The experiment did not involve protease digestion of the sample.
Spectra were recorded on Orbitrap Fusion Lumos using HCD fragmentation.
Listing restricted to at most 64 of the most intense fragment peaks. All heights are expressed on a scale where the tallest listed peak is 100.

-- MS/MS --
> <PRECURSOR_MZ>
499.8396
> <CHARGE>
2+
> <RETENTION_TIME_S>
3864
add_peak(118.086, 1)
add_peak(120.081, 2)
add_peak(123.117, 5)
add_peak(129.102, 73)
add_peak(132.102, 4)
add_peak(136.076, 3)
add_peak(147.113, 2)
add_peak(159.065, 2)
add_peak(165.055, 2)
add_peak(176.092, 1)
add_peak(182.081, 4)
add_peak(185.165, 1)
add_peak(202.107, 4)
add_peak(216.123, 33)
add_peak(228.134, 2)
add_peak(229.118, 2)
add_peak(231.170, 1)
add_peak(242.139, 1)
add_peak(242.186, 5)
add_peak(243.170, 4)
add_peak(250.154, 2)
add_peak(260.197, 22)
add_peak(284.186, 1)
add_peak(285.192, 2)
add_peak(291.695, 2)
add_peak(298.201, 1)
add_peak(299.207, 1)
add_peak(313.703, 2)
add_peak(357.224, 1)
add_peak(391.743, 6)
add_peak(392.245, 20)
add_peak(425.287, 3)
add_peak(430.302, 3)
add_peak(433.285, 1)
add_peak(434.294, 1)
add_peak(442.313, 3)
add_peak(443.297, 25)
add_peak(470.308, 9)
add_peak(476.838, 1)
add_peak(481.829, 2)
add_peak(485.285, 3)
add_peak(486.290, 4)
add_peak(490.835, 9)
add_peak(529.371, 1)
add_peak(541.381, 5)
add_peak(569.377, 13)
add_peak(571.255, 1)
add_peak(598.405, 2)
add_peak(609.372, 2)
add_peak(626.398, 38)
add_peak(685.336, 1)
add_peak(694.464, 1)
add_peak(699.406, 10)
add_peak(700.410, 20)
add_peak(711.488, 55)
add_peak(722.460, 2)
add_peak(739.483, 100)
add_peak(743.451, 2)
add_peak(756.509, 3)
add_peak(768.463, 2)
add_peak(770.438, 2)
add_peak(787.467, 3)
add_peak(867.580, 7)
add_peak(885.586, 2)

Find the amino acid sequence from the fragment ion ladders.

The neutral mass is 997.665 Da for the 2+ precursor at m/z 499.8396.

For the y series, read from the C-terminus and start from water plus a proton (19.018):
y1 132.102: +113.084 = L/I
y2 260.197: +128.095 = K
y4 430.302: +170.105 = possibly A + V, or G + L/I
y5 529.371: +99.069 = V
From the end of the y ladder to the whole peptide (MH+): 469.30 = a gap of unknown composition

b series (read from the N-terminus; start 1.007, a proton):
b ion 357.224: +356.217 = a gap of unknown composition
b ion 470.308: +113.084 = L/I
b ion 569.377: +99.069 = V
b ion 626.398: +57.021 = G
b ion 739.483: +113.085 = L/I
b ion 867.580: +128.097 = K
Gap from the last b ion to MH+ - H2O: 113.08 = L/I

Sequence with mass gaps: [356.217]LVGLKL. Any L could be I.

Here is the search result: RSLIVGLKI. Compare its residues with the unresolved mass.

356.217: RSL, 356.217 by calculation
Whole peptide: calculated 997.665 Da, measured 997.665.

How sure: 0.99
Peak identities:
| m/z | ion |
|---|---|
| 132.102 | y1 |
| 260.197 | y2 |
| 430.302 | y4 |
| 529.371 | y5 |
| 357.224 | b3 |
| 470.308 | b4 |
| 569.377 | b5 |
| 285.192 | b5^2 |
| 626.398 | b6 |
| 313.703 | b6^2 |
| 739.483 | b7 |
| 867.580 | b8 |
| 434.294 | b8^2 |
| 242.186 | y2-18 |
| 243.170 | y2-17 |
| 609.372 | b6-17 |
| 722.460 | b7-17 |
| 425.287 | b8-18^2 |
| 442.313 | a4 |
| 541.381 | a5 |
| 598.405 | a6 |
| 711.488 | a7 |
| 490.835 | prec-18^2 |
| 299.207 | internal GLK |